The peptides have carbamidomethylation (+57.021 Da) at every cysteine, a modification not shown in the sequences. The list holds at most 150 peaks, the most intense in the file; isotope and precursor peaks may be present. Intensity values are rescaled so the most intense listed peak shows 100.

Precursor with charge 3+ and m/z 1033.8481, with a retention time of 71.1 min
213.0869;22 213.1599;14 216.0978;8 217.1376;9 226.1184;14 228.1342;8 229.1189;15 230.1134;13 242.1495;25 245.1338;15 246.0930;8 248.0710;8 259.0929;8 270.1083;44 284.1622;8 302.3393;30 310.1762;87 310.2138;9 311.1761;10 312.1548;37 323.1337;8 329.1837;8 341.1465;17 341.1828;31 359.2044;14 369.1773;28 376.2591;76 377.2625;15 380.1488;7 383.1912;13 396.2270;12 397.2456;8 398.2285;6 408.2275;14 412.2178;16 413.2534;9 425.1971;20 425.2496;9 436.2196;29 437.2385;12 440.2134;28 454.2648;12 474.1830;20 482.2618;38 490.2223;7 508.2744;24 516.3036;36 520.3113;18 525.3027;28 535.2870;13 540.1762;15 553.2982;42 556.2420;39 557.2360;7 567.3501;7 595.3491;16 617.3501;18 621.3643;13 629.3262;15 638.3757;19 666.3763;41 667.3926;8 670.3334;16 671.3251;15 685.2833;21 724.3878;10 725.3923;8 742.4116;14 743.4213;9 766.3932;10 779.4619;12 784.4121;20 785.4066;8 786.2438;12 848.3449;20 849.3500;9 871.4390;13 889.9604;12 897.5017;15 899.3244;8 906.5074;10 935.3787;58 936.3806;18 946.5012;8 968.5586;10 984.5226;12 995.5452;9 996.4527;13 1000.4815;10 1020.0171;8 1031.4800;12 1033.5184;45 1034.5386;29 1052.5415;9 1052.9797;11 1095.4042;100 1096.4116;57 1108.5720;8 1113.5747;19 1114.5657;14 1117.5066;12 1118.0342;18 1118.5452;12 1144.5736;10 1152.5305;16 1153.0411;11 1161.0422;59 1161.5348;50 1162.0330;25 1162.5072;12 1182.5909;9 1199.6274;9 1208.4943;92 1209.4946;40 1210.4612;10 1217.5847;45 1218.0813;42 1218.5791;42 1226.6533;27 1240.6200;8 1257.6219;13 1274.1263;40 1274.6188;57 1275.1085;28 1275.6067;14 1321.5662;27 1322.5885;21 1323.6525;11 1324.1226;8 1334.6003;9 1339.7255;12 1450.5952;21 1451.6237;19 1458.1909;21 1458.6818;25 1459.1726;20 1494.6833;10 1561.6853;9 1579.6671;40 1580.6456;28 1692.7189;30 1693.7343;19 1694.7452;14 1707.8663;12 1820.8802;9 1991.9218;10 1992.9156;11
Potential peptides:
1. LAGPDVLISELGNKIEEIICSYEMDYK (firm)
Mods: only the fixed ones; Formula: C137H219N31O46S2; Mass error: +1.1 ppm; Explained intensity: 57%; Bonds covered: 22 of 26; Residues the ladder does not order: L1-A2, P4-D5, G12-N13, Y26-K27
Fragment annotation: 213.0869 internal PD, 213.1599 internal VL, 226.1184 internal AGP, 242.1495 b3, 248.0710 internal CS, 259.0929 internal EE, 270.1083 y4-NH3^2, 310.1762 y2, 311.1761 y2 isotope, 312.1548 internal PDV, 341.1465 internal AGPD, 369.1773 internal GPDV, 425.1971 y3, 436.2196 b5-H2O, 525.3027 a6, 535.2870 b6-H2O, 540.1762 internal CSYE, 553.2982 b6, 556.2420 y4, 666.3763 b7, 685.2833 y5, 779.4619 b8, 848.3449 y6, 849.3500 y6 isotope, 889.9604 b17^2, 935.3787 y7, 936.3806 y7 isotope, 946.5012 b18^2, 995.5452 b10, 996.4527 y16^2, 1052.9797 y17^2, 1095.4042 y8, 1096.4116 y8 isotope, 1117.5066 y18^2, 1152.5305 y19-NH3^2, 1153.0411 y19-NH3^2 isotope, 1161.0422 y19^2, 1161.5348 y19^2 isotope, 1162.0330 y19^2 2nd isotope, 1199.6274 b22-NH3^2, 1208.4943 y9, 1209.4946 y9 isotope, 1217.5847 y20^2, 1218.0813 y20^2 isotope, 1218.5791 y20^2 2nd isotope, 1274.1263 y21^2, 1274.6188 y21^2 isotope, 1321.5662 y10, 1323.6525 y22^2, 1450.5952 y11, 1458.1909 y25^2, 1458.6818 y25^2 isotope, 1459.1726 y25^2 2nd isotope, 1561.6853 y12-H2O, 1579.6671 y12, 1692.7189 y13, 1693.7343 y13 isotope, 1694.7452 y13 2nd isotope, 1820.8802 y14, 1991.9218 y16, 1992.9156 y16 isotope

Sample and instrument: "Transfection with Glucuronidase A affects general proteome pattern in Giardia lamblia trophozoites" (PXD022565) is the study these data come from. Organism: Giardia duodenalis assemblage B. Sample details: strain: WBC6; material: trophozoites; genotype: wild type (untransfected); medium: modified TYI-S-33. Digest: trypsin. The mass spectrometer used was Q Exactive HF, with HCD as the fragmentation method.